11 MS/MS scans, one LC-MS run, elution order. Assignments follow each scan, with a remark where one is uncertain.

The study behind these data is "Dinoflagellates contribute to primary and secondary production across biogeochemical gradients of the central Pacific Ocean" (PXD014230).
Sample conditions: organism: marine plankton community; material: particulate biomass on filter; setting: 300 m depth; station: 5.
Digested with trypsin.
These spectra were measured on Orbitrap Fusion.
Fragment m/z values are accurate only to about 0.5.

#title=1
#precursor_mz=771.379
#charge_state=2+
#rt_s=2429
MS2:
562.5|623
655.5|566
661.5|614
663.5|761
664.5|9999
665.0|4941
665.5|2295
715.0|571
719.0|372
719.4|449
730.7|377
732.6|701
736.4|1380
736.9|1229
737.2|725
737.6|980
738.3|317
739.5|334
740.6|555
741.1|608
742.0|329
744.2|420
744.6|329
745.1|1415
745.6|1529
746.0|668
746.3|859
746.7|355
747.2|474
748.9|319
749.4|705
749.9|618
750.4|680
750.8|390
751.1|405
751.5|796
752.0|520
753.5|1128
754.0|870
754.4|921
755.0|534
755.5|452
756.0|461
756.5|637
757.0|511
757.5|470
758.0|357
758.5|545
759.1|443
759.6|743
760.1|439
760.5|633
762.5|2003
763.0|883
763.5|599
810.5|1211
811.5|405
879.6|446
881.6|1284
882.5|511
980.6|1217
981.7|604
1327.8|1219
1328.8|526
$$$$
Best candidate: no peptide assigned

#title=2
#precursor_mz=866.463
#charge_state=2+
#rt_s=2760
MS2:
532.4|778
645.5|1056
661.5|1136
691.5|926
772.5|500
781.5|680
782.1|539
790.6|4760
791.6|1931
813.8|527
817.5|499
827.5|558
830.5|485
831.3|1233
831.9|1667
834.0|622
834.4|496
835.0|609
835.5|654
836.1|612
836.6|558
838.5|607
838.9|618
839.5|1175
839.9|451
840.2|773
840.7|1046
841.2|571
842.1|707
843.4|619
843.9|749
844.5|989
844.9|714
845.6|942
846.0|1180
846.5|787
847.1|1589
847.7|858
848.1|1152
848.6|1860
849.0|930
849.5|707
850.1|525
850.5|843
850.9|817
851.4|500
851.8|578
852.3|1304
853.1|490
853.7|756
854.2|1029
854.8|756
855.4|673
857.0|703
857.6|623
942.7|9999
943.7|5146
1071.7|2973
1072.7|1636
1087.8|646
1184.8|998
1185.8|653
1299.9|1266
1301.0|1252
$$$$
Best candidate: no peptide assigned

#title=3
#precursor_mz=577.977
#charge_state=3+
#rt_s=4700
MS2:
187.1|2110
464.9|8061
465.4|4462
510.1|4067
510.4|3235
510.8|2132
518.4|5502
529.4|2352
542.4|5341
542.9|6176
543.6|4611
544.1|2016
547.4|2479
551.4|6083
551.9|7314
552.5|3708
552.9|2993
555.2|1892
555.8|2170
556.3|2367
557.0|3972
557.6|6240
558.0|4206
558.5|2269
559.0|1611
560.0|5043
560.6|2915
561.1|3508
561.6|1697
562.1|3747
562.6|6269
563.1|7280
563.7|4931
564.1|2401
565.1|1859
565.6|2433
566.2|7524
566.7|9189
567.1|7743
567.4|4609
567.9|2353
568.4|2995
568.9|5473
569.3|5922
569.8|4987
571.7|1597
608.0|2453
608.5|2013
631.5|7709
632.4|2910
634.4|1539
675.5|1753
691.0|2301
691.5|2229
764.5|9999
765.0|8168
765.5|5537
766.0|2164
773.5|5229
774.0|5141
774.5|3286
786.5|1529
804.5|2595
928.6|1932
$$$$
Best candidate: no confident match

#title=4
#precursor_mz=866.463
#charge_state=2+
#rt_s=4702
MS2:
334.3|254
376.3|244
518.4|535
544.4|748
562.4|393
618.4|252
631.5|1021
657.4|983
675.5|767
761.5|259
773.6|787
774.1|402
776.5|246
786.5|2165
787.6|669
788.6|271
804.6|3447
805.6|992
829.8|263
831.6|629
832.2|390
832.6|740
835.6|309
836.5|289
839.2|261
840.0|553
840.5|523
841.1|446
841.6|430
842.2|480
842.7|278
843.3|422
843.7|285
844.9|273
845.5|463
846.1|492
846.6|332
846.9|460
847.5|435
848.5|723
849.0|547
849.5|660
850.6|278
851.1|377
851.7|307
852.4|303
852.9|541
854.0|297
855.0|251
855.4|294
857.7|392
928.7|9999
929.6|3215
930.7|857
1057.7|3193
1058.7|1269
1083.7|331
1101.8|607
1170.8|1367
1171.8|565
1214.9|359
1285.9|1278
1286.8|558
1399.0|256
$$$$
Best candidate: no confident match

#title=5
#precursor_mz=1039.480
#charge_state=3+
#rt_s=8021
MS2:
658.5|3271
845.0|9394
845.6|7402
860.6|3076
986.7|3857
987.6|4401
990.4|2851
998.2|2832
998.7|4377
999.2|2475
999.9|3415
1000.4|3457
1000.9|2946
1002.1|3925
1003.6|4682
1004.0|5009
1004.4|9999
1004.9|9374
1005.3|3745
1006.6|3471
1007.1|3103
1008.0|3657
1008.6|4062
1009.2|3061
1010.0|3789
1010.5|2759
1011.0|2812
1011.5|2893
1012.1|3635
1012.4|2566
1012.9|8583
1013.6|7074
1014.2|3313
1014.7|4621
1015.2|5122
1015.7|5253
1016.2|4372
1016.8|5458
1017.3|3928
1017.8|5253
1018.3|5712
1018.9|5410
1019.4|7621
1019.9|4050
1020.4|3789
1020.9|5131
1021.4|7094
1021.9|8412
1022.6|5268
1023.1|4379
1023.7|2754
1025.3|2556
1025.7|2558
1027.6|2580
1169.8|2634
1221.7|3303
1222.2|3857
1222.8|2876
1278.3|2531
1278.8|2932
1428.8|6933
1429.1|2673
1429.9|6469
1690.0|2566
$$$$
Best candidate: FWEVISDEHGIDPTGTYHGDSDLQLER (probable, 85%)
Interpreted peaks: 658.5 = y5, 845.0 = y15^2+, 860.6 = y7, 987.6 = y18^2+, 1006.6 = b8, 1169.8 = y10 or y21-NH3^2+, 1221.7 = y22^2+, 1278.3 = y23^2+, 1428.8 = b12

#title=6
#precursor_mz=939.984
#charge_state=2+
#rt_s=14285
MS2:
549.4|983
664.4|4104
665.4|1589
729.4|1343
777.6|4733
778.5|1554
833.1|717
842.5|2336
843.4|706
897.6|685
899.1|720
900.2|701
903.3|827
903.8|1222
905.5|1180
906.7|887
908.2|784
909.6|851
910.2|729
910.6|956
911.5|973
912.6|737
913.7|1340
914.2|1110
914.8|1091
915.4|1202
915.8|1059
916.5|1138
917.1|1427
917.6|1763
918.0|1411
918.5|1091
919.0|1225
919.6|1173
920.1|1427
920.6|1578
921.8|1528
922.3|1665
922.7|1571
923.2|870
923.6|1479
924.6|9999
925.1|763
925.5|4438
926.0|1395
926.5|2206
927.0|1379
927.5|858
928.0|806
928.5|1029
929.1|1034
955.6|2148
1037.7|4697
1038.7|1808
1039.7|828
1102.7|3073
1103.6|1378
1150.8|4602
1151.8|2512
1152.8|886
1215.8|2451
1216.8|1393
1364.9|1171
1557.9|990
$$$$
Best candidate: none found

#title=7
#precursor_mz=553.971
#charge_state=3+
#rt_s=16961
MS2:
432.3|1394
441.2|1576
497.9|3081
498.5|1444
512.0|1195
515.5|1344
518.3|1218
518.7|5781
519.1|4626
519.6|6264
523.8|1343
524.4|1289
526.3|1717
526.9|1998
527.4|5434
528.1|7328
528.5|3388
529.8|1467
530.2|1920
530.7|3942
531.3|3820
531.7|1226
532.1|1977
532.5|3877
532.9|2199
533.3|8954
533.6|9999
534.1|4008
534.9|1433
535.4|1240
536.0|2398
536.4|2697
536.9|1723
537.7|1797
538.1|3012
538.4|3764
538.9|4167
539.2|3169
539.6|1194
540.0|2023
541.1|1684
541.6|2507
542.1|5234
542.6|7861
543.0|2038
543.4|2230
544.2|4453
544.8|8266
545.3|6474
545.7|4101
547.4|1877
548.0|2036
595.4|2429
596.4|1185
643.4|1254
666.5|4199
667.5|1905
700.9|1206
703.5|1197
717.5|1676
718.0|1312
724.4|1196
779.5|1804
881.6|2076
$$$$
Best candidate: no reliable match

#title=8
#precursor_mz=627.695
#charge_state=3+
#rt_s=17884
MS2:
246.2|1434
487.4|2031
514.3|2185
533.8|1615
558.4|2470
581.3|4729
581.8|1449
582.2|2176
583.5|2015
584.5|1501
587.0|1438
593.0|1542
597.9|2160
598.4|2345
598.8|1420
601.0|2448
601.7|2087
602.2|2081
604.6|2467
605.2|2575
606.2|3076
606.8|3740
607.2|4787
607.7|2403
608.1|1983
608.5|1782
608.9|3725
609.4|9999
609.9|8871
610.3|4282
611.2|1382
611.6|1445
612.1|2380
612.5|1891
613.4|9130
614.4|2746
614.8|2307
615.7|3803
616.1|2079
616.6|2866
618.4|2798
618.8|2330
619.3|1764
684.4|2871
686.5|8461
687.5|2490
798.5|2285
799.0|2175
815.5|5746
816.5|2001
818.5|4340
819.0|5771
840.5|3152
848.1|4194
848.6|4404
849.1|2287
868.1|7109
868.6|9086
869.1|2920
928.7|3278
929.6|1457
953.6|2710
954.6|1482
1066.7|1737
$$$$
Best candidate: unidentified

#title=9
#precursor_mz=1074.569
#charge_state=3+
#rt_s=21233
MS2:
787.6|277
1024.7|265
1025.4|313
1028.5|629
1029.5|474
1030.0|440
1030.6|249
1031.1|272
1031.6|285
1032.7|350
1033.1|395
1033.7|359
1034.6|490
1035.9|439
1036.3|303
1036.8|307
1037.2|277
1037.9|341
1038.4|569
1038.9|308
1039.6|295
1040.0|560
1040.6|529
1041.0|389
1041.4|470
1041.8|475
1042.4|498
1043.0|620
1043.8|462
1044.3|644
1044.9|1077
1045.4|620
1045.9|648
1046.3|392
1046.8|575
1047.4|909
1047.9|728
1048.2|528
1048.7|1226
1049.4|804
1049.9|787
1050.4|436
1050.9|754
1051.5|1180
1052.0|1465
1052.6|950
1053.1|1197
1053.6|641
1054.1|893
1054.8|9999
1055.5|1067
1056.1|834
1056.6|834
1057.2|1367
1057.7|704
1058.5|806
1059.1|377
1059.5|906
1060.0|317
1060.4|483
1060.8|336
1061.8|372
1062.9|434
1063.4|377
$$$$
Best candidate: (me2)-LADNC(cam)TGLQGFLVFNAVGGGTGSGLGSLLLER (possible, 40%)
Interpreted peaks: 1058.5 = b10

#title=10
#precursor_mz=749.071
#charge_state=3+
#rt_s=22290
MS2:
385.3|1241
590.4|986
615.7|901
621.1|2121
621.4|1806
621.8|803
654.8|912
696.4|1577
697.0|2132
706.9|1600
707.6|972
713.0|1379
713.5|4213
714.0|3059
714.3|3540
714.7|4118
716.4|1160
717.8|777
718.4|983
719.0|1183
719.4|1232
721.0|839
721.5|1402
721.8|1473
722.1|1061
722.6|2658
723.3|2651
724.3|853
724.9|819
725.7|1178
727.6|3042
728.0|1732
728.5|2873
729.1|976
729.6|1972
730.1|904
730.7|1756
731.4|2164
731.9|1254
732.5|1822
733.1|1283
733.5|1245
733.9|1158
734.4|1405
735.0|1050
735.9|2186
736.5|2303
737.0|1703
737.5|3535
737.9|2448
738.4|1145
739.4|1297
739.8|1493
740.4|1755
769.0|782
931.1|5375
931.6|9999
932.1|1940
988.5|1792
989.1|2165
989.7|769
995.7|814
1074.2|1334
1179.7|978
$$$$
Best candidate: no confident match

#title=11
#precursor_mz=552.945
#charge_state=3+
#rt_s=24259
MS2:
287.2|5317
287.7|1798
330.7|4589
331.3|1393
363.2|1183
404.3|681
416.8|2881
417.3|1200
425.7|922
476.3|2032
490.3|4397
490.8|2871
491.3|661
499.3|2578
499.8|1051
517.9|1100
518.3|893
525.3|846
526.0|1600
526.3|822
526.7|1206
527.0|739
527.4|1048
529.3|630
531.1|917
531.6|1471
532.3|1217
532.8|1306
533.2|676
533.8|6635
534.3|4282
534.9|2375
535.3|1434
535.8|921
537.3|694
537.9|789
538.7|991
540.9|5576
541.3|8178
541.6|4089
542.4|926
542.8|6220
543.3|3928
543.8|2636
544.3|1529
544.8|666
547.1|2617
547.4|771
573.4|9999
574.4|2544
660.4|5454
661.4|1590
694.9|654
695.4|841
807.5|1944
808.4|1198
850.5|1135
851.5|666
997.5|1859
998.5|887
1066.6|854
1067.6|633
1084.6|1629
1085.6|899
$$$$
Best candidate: no confident match